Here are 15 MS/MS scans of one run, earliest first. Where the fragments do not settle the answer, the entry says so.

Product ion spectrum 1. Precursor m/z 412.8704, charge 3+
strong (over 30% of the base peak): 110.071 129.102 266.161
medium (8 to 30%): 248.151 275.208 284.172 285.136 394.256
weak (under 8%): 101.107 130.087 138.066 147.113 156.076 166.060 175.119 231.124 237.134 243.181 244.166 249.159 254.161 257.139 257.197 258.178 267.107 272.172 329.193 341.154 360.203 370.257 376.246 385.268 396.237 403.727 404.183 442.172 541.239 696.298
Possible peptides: no peptide assigned
Neutral mass: 1235.589 Da

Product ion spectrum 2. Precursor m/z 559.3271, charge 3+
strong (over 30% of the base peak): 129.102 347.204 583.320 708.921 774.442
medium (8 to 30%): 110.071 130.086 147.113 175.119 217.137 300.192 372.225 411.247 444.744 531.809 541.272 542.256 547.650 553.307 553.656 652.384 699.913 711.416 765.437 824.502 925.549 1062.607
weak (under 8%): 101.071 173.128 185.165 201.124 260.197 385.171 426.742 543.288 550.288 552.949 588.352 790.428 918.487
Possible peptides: not identified
Neutral mass: 1674.959 Da

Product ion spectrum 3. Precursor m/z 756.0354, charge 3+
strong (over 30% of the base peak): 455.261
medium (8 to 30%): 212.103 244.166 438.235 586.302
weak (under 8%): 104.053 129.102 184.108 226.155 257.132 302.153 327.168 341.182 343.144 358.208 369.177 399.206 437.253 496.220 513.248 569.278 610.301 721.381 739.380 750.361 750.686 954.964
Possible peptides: no confident match
Neutral mass: 2265.084 Da

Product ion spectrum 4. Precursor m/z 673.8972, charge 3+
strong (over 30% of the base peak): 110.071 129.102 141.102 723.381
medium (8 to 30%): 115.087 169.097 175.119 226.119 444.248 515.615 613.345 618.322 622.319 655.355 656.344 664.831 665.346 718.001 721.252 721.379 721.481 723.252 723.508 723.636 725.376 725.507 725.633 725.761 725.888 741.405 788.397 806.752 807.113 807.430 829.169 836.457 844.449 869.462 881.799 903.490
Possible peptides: no reliable match
Neutral mass: 2018.670 Da

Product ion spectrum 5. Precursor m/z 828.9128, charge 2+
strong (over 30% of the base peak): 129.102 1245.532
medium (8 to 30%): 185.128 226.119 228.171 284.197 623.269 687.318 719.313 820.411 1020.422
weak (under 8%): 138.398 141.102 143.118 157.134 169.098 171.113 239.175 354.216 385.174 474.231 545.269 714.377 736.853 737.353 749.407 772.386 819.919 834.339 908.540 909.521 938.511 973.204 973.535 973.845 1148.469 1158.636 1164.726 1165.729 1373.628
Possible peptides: no reliable match
Neutral mass: 1655.811 Da

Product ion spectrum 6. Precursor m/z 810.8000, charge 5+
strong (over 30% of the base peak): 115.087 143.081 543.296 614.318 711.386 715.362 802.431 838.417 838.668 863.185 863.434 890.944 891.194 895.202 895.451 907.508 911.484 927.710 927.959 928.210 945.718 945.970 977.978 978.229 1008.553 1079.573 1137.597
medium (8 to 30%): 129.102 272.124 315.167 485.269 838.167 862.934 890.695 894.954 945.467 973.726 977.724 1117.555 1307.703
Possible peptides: unidentified
Neutral mass: 4048.964 Da
A peptide near this m/z would explain some peaks: KADGLETPVPAPPAMK/2 at m/z 811.44, with b3 315.167, b5 485.269, y5 543.296, b6 614.318, y7 711.386, b7 715.362, y9 907.508, b9 911.484, y10 1008.553, b11 1079.573, y11 1137.597, y13 1307.703

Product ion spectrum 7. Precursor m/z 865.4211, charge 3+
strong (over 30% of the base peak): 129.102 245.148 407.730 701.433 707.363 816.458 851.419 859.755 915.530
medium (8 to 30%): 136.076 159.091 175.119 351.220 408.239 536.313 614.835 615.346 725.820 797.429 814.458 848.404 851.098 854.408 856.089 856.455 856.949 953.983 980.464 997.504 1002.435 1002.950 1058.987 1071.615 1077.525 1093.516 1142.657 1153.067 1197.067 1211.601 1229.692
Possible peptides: no peptide assigned
Neutral mass: 2593.241 Da

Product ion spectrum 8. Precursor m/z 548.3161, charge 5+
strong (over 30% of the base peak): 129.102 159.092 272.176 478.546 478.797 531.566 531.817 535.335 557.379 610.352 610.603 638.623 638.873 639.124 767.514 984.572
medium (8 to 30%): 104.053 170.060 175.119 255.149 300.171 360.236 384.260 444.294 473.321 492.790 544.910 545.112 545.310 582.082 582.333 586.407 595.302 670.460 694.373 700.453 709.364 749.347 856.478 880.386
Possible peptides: unidentified
Neutral mass: 2736.544 Da

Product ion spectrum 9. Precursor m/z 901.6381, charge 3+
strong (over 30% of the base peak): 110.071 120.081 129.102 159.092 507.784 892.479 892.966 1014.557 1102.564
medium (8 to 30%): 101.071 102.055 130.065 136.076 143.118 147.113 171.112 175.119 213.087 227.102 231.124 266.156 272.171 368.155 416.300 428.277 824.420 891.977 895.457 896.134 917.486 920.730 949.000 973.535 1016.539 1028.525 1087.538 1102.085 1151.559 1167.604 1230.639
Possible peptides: not identified
Neutral mass: 2701.892 Da

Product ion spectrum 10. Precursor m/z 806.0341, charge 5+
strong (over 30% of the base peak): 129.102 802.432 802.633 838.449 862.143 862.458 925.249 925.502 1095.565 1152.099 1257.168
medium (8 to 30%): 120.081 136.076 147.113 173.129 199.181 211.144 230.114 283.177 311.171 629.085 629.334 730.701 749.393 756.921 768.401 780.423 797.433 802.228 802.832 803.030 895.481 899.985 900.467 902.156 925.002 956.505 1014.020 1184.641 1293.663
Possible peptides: unknown
Neutral mass: 4025.134 Da

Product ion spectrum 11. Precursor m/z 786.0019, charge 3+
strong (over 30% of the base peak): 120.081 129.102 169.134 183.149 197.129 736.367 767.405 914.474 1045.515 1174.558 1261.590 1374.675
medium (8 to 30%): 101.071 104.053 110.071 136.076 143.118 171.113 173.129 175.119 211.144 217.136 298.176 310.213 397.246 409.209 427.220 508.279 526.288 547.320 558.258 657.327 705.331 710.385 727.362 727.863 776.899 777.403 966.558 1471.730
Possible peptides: none found
Neutral mass: 2354.984 Da

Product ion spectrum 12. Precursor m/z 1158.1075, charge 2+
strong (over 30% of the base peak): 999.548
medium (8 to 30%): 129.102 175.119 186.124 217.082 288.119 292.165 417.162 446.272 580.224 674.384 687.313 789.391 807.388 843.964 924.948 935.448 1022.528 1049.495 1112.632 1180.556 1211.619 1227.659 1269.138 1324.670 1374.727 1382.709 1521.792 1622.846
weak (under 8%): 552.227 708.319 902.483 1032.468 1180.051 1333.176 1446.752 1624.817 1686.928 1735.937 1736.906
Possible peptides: not identified
Neutral mass: 2314.200 Da
A peptide near this m/z would explain some peaks: TDAEYKVQNPDGTMGKITFFDIPLDLDSIAR/3 at m/z 1157.58, with y1 175.119, b2 217.082, b3 288.119, b4 417.162, y4 446.272, b5 580.224, y6 674.384, b6 708.319, b7 807.388, b8 935.448, y9 999.548, b9 1049.495, y10 1112.632, y11 1227.659, y12 1374.727, y13 1521.792, y14 1622.846, y15 1735.937

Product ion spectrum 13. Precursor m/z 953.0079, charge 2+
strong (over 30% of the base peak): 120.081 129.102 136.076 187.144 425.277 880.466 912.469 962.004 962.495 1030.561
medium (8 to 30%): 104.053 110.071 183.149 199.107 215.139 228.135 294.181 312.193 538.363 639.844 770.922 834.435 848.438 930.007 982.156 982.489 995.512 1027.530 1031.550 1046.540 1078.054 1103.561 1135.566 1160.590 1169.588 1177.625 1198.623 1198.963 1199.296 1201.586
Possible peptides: unidentified
Neutral mass: 1904.001 Da

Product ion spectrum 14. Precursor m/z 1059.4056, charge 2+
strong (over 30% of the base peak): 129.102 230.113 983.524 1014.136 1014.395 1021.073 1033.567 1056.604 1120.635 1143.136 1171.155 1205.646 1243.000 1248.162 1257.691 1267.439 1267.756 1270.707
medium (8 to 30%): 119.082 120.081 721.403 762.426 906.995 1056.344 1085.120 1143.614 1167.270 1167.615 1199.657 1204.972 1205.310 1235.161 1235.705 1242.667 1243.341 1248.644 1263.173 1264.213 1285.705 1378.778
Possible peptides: unknown
Neutral mass: 2116.797 Da

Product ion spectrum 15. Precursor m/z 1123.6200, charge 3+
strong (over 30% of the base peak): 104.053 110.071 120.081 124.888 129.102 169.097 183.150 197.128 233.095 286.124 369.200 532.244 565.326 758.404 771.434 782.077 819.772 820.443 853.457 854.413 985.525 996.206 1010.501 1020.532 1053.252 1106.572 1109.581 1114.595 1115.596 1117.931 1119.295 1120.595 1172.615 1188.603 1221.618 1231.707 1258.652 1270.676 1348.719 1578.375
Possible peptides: not identified
Neutral mass: 3367.838 Da

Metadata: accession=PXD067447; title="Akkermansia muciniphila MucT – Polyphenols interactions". Organism(s): Akkermansia muciniphila ATCC BAA-835. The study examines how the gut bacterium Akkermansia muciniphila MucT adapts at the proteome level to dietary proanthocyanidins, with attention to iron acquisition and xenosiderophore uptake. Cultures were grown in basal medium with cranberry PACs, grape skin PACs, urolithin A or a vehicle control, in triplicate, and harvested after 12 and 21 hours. Experimental condition: strain: MucT (ATCC BAA-835); material: cells; medium: basal medium; treatment: vehicle control; time: 21 h. enzyme=trypsin. Acquisition details: instrument Orbitrap Exploris 480, fragmentation HCD.